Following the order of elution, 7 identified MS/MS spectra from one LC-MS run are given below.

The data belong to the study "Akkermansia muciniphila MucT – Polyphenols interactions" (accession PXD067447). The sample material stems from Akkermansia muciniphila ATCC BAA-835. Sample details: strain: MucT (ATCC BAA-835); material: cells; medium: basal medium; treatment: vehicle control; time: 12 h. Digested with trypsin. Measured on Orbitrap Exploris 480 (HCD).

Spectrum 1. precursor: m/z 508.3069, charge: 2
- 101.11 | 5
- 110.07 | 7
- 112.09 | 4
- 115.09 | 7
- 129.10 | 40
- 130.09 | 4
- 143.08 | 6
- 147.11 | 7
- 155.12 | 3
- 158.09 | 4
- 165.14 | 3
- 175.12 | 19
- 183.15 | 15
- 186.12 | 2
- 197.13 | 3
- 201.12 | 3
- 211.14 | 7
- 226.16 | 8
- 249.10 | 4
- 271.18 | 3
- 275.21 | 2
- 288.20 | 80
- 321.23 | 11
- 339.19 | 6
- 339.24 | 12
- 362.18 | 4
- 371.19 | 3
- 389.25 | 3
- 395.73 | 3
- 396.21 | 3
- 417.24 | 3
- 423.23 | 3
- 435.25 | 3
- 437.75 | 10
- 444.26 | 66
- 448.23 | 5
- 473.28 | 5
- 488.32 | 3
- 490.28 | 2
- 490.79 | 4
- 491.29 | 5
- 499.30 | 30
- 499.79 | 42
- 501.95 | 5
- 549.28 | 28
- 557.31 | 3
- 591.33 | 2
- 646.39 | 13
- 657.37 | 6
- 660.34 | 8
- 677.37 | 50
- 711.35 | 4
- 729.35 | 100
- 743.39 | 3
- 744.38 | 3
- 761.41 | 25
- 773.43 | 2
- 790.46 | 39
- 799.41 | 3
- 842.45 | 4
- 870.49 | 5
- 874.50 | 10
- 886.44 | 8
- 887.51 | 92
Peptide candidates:
1. KPIKTWSR [high]
Matched peaks: 175.12 y1 +R; 448.23 y3 +WS; 549.28 y4 +T; 677.37 y5 +K; 339.19 y5++; 790.46 y6 +I; 395.73 y6++; 887.51 y7 +P; 444.26 y7++; 226.16 b2 +KP; 339.24 b3 +I; 158.09 y1-NH3; 773.43 y6-NH3; 870.49 y7-NH3; 435.25 y7-H2O++; 321.23 b3-H2O; 101.11 a1; 499.30 precursor-H2O++; 499.79 precursor-NH3++; 183.15 int(PI-CO); 211.14 int(PI); 112.09 immonium R-NH3

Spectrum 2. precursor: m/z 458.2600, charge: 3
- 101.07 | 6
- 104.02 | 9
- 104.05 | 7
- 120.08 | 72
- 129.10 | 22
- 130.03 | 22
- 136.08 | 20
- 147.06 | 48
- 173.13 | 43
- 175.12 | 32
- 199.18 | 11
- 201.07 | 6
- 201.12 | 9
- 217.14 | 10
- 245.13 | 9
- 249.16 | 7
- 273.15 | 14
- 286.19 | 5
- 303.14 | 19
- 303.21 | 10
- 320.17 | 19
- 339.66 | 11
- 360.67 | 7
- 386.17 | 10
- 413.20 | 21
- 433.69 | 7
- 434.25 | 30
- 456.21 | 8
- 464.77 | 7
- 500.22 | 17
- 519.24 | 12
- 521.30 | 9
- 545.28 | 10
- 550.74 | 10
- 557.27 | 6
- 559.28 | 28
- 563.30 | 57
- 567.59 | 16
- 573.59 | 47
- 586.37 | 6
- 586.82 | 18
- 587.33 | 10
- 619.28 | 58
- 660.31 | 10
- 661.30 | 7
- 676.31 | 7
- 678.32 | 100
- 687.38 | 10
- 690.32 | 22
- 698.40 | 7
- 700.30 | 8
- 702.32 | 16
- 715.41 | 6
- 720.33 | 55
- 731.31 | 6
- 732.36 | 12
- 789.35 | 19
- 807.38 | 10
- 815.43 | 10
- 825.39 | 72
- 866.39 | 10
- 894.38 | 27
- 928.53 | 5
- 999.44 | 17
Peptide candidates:
1. TVMLLQKPTEGR [fairly high]
Matched peaks: 175.12 y1 +R; 559.28 y5; 687.38 y6 +K; 815.43 y7 +Q; 464.77 y8++ +L; 521.30 y9++ +L; 586.82 y10++ +M; 201.12 b2 +TV; 173.13 a2; 101.07 immonium Q; 104.05 immonium M

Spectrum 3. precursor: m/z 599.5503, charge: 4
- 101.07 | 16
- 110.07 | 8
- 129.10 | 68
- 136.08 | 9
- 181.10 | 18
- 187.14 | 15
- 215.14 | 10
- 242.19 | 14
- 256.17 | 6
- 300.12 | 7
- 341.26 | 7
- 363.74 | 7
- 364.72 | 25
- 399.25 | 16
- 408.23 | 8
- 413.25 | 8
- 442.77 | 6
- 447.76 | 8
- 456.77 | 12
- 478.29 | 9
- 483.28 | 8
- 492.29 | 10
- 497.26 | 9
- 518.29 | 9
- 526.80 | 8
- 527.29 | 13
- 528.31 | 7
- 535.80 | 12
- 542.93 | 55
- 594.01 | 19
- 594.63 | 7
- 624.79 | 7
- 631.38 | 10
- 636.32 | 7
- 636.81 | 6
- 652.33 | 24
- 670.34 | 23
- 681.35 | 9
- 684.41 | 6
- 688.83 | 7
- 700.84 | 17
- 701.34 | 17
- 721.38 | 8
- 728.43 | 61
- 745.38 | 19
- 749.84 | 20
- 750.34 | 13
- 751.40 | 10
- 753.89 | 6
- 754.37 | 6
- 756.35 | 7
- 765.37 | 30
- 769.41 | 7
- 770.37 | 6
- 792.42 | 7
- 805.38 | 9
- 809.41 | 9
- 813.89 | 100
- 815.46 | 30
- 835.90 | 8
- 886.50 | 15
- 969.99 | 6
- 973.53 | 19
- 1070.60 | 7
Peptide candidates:
1. EIKPSDVPEEERDYYLERK [fairly high]
Matched peaks: 636.32 y9++; 700.84 y10++ +E; 765.37 y11++ +E; 813.89 y12++ +P; 542.93 y12+++; 670.34 b6; 769.41 b7 +V; 129.10 y1-H2O; 528.31 y4-NH3; 805.38 y12-NH3++; 652.33 b6-H2O; 751.40 b7-H2O; 215.14 a2; 300.12 int(PSD); 136.08 immonium Y
Another precursor seems to contribute: LRDKLGAASASPLETLR (3+, m/z 600.01): 518.29 y4; 631.38 y5; 728.43 y6; 815.46 y7; 886.50 y8; 973.53 y9; 1070.60 b11

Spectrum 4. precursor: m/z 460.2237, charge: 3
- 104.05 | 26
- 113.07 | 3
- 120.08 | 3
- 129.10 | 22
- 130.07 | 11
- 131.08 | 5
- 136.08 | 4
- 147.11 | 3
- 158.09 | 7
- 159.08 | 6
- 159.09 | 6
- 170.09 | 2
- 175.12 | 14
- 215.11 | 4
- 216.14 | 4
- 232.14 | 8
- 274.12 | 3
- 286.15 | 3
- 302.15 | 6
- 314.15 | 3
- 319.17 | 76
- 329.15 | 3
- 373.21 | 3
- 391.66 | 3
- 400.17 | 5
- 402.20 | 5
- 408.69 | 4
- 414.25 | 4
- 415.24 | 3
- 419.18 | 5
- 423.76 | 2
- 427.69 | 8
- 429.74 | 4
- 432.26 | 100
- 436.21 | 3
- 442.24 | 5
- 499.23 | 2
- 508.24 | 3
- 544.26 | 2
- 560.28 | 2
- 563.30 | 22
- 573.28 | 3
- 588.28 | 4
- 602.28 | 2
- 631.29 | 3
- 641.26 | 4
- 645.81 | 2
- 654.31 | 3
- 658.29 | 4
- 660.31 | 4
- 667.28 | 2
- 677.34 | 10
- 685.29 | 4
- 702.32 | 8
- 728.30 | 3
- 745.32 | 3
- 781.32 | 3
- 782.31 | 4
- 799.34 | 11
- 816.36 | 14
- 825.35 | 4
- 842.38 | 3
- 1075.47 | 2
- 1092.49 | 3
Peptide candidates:
1. ASKDWNNMLSGR [high]
Matched peaks: 175.12 y1 +R; 232.14 y2 +G; 319.17 y3 +S; 432.26 y4 +L; 563.30 y5 +M; 677.34 y6 +N; 1092.49 y9 +DWN; 654.31 y11++ +SK; 159.08 b2 +AS; 402.20 b4 +KD; 588.28 b5 +W; 702.32 b6 +N; 816.36 b7 +N; 408.69 b7++; 158.09 y1-NH3; 215.11 y2-NH3; 302.15 y3-NH3; 414.25 y4-H2O; 1075.47 y9-NH3; 602.28 y10-NH3++; 685.29 b6-NH3; 799.34 b7-NH3; 400.17 b7-NH3++; 131.08 a2; 560.28 a5; 216.14 int(SK); 544.26 int(KDWN); 104.05 immonium M; 159.09 immonium W

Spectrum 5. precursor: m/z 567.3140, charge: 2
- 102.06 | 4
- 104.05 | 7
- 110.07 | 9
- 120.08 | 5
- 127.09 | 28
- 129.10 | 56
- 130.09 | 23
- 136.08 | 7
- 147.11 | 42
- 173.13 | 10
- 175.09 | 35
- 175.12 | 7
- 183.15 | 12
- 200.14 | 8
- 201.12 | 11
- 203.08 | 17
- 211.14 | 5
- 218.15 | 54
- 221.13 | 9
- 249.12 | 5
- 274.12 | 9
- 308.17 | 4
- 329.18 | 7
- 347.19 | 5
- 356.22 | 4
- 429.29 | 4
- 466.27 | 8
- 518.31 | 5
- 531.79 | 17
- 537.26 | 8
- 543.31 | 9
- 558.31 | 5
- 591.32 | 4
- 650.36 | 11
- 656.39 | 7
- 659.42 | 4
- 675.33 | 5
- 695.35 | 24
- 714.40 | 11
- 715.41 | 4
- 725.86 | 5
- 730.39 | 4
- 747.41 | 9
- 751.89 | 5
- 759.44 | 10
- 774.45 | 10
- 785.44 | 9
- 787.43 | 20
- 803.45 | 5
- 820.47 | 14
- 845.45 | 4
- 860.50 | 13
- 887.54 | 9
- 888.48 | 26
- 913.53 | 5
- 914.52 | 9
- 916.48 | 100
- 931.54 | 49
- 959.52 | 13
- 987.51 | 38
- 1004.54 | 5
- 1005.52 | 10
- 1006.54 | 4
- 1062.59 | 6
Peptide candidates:
1. AMAIRLMEAK [high]
Matched peaks: 147.11 y1 +K; 218.15 y2 +A; 347.19 y3 +E; 747.41 y6 +RLM; 860.50 y7 +I; 931.54 y8 +A; 466.27 y8++; 1062.59 y9 +M; 531.79 y9++; 203.08 b2 +AM; 274.12 b3 +A; 543.31 b5 +IR; 656.39 b6 +L; 787.43 b7 +M; 916.48 b8 +E; 987.51 b9 +A; 129.10 y1-H2O; 130.09 y1-NH3; 200.14 y2-H2O; 201.12 y2-NH3; 329.18 y3-H2O; 730.39 y6-NH3; 913.53 y8-H2O; 914.52 y8-NH3; 175.09 a2; 759.44 a7; 888.48 a8; 959.52 a9; 558.31 precursor-H2O++; 102.06 immonium E; 104.05 immonium M

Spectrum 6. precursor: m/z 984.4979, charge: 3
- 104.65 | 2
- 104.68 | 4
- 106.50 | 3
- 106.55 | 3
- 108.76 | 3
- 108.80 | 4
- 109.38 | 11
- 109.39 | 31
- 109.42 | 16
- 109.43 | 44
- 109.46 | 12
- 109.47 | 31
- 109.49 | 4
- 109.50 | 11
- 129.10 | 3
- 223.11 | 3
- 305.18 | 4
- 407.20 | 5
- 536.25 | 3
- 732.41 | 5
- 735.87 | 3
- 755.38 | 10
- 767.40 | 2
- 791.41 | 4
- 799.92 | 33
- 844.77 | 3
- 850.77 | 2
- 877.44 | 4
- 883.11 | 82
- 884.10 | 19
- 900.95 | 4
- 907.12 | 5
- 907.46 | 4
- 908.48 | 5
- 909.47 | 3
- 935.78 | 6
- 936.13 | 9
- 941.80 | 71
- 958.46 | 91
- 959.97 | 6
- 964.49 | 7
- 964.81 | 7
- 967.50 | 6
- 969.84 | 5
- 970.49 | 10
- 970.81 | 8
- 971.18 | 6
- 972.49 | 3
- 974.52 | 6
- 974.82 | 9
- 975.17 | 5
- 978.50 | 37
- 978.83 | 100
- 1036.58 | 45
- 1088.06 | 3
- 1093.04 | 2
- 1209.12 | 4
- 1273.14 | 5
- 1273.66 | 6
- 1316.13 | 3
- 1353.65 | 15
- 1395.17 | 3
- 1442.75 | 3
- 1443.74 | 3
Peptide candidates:
1. SYREQISFVQDRPGHDLRYAIDASK [fairly high]
Matched peaks: 305.18 y3 +ASK; 767.40 y7; 1036.58 y9 +LR; 1442.75 y13; 799.92 y14++ +R; 1088.06 y19++; 1273.14 y22++ +EQI; 407.20 b3 +SYR; 536.25 b4 +E; 1353.65 b11; 755.38 b12++ +R; 900.95 b15++ +PGH; 958.46 b16++ +D; 1093.04 b18++ +LR; 129.10 y1-H2O; 791.41 y14-NH3++; 223.11 a2; 978.50 precursor-H2O+++; 978.83 precursor-NH3+++

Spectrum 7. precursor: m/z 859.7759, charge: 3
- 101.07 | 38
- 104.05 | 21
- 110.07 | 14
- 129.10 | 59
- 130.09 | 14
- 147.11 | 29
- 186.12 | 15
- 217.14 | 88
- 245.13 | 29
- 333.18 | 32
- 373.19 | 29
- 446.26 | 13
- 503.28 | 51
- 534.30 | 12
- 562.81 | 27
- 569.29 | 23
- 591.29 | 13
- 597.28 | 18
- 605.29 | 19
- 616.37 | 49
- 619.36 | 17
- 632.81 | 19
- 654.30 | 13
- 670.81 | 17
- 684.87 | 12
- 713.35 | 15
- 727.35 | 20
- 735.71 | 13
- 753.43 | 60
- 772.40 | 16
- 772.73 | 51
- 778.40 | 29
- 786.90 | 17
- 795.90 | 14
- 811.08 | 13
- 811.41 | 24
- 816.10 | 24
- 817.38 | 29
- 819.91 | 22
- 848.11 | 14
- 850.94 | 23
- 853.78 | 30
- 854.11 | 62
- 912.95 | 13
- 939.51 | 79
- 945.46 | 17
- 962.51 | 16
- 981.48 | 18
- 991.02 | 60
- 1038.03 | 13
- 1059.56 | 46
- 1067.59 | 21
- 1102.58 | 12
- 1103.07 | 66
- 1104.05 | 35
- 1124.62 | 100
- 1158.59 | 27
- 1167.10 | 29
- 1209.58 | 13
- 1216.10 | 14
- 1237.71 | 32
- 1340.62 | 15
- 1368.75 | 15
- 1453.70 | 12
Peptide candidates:
1. MLQSHGYKTYMIGKWHLGLGEK [high]
Matched peaks: 147.11 y1 +K; 333.18 y3 +GE; 446.26 y4 +L; 503.28 y5 +G; 616.37 y6 +L; 753.43 y7 +H; 939.51 y8 +W; 1067.59 y9 +K; 534.30 y9++; 1124.62 y10 +G; 562.81 y10++; 1237.71 y11 +I; 619.36 y11++; 1368.75 y12 +M; 684.87 y12++; 962.51 y16++; 991.02 y17++ +G; 1059.56 y18++ +H; 1103.07 y19++ +S; 735.71 y19+++; 1167.10 y20++ +Q; 778.40 y20+++; 816.10 y21+++ +L; 245.13 b2 +ML; 373.19 b3 +Q; 597.28 b5 +SH; 654.30 b6 +G; 817.38 b7 +Y; 945.46 b8 +K; 1209.58 b10 +TY; 605.29 b10++; 1340.62 b11 +M; 670.81 b11++; 1453.70 b12 +I; 727.35 b12++; 819.91 b14++ +GK; 912.95 b15++ +W; 981.48 b16++ +H; 1038.03 b17++ +L; 1216.10 b21++; 129.10 y1-H2O; 130.09 y1-NH3; 1158.59 y20-NH3++; 811.41 b14-NH3++; 217.14 a2; 569.29 a5; 853.78 precursor-H2O+++; 854.11 precursor-NH3+++; 186.12 int(GK); 101.07 immonium Q; 104.05 immonium M; 110.07 immonium H